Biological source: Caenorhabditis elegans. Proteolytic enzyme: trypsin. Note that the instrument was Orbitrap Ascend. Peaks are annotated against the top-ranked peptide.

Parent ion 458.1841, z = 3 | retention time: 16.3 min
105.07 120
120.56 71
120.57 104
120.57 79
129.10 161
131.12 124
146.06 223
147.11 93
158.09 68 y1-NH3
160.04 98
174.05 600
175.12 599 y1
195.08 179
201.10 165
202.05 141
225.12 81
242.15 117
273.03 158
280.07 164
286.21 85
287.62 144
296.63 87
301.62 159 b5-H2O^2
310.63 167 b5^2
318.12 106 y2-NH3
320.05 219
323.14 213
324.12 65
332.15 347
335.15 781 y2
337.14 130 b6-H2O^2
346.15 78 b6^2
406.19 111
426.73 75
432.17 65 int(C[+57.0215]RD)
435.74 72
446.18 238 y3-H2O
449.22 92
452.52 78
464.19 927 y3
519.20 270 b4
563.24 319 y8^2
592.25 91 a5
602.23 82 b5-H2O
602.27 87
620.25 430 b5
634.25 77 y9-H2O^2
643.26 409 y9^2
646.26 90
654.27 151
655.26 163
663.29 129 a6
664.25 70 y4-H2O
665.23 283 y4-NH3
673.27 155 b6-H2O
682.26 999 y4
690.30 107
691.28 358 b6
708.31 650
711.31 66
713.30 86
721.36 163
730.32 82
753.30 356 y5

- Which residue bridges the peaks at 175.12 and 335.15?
  They sit 160.03 apart, and that matches cysteine (C) with carbamidomethylation (residue mass 160.03).

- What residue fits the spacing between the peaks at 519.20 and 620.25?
  The two peaks differ by 101.05; this matches threonine (T), residue mass 101.05.

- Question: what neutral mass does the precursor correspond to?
  By the relation M = (m/z − 1.00728) × 3, M is 1371.530 Da.

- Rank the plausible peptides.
  SC[+57.0215]RDTAW[+31.9898]EC[+57.0215]R [90%]

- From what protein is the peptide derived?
  Condensin complex subunit capg-1 (capg-1, G5EFJ4), residues 282 to 291.

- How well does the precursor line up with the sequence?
  Calc. m/z 458.1838, error +0.6 ppm.

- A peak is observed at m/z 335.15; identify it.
  Assignment for m/z 335.15: y2, i.e. the last 2 residues (CR), charge 1+.